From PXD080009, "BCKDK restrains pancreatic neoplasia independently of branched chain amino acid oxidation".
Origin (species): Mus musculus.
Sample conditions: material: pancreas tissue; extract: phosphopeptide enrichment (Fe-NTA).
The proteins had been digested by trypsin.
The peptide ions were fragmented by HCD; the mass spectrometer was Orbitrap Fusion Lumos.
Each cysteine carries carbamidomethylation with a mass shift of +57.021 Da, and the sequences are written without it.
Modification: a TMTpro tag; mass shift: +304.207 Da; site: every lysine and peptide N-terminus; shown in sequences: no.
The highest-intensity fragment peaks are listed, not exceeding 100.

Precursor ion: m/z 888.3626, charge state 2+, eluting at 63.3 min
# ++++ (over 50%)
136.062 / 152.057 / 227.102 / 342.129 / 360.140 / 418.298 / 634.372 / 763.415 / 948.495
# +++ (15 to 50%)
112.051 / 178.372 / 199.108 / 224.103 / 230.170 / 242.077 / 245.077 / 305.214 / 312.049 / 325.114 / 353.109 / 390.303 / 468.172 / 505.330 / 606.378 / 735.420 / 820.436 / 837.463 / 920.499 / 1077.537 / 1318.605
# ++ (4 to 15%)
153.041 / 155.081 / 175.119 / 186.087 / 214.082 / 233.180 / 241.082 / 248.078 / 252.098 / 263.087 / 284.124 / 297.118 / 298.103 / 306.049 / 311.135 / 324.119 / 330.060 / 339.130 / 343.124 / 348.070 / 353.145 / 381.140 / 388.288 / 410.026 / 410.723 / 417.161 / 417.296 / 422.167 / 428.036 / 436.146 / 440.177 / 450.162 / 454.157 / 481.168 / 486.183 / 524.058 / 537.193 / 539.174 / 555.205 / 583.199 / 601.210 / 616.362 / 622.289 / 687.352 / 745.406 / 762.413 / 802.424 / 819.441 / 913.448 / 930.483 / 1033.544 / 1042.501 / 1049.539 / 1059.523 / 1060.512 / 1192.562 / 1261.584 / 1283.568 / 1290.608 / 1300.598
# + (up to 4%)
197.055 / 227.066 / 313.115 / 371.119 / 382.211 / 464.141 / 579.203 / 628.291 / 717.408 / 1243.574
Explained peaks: 263.087 = y2; 360.140 = y3; 417.161 = y4; 418.298 = b1; 505.330 = b2; 634.372 = b3; 763.415 = b4; 820.436 = b5; 948.495 = b6; 1077.537 = b7; 1192.562 = b8; 245.077 = y2-H2O; 342.129 = y3-H2O; 486.183 = y5-H3PO4; 601.210 = y6-H3PO4; 616.362 = b3-H2O; 745.406 = b4-H2O; 802.424 = b5-H2O; 930.483 = b6-H2O; 1059.523 = b7-H2O; 1060.512 = b7-NH3; 1261.584 = b9-H3PO4; 1318.605 = b10-H3PO4; 390.303 = a1; 606.378 = a3; 735.420 = a4; 920.499 = a6; 1049.539 = a7; 155.081 = internal GP; 186.087 = internal GQ; 199.108 = internal PE-CO; 227.102 = internal PE; 284.124 = internal GPE; 305.214 = whole tag
Candidate peptides:
* LSEEGQEDS(ph)GPED, 0.99
PTMs: phosphorylation on S9 | Calculated monoisotopic mass: 1774.7107 Da | Matched intensity: 55% | Cleavages seen: 11 of 12 | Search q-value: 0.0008 | Measured neutral mass: 1774.711 Da | Specificity: one end was not made by the enzyme